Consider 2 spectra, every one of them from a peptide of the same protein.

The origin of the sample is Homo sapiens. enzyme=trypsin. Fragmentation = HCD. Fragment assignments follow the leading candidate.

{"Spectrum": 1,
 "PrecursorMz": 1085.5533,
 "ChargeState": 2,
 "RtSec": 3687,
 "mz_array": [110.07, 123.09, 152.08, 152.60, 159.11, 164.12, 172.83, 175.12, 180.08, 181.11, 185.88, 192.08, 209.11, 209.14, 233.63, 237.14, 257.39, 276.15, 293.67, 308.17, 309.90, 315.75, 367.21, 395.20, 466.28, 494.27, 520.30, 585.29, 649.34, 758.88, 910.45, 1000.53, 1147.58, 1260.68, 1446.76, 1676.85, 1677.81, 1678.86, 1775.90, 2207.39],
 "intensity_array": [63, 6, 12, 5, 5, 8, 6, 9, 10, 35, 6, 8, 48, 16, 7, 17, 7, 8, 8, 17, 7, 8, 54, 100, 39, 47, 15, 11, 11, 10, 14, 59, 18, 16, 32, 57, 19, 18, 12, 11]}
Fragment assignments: 175.12 is y1+ +R | 520.30 is y4+ +TLM | 649.34 is y5+ +E | 1000.53 is y8+ +HTI | 1147.58 is y9+ +F | 1260.68 is y10+ +L | 1446.76 is y12+ +AD | 1676.85 is y14+ +TE | 1775.90 is y15+ +V | 395.20 is b4+ | 494.27 is b5+ +V | 159.11 is a2+ | 367.21 is a4+ | 466.28 is a5+ | 181.11 is int AH-CO | 209.11 is int AH | 209.14 is int HV-CO | 237.14 is int HV | 308.17 is int VAH | 110.07 is imm. H
Best hit: SVAHVTEADLFHTIETLMR
Conf.: 0.99

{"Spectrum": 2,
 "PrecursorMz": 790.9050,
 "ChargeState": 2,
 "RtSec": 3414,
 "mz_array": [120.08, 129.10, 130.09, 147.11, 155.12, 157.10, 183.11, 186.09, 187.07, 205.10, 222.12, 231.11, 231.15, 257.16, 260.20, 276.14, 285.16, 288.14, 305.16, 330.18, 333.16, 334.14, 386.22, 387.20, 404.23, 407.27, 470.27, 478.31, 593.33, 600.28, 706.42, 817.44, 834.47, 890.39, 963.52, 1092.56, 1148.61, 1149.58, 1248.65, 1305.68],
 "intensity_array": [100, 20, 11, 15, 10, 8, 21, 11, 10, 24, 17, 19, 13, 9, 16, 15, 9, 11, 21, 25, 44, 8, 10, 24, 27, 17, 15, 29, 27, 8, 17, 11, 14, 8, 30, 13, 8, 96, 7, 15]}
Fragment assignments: 147.11 is y1+ +K | 260.20 is y2+ +L | 407.27 is y3+ +F | 478.31 is y4+ +A | 593.33 is y5+ +D | 706.42 is y6+ +I | 834.47 is y7+ +Q | 963.52 is y8+ +E | 1092.56 is y9+ +Q(+0.98) | 1149.58 is y10+ +G | 1248.65 is y11+ +V | 1305.68 is y12+ +G | 276.14 is b3+ +GAF | 333.16 is b4+ +G | 129.10 is y1-H2O+ | 130.09 is y1-NH3+ | 817.44 is y7-NH3+ | 600.28 is b7-H2O+ | 305.16 is a4+ | 157.10 is int GV | 187.07 is int GQ(+0.98) | 205.10 is int FG | 120.08 is imm. F
Best hit: GAFGVGQ(+0.98)EQIDAFLK
Conf.: 0.99

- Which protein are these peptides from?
  CCR4-NOT transcription complex subunit 1 (CNOT1, A5YKK6).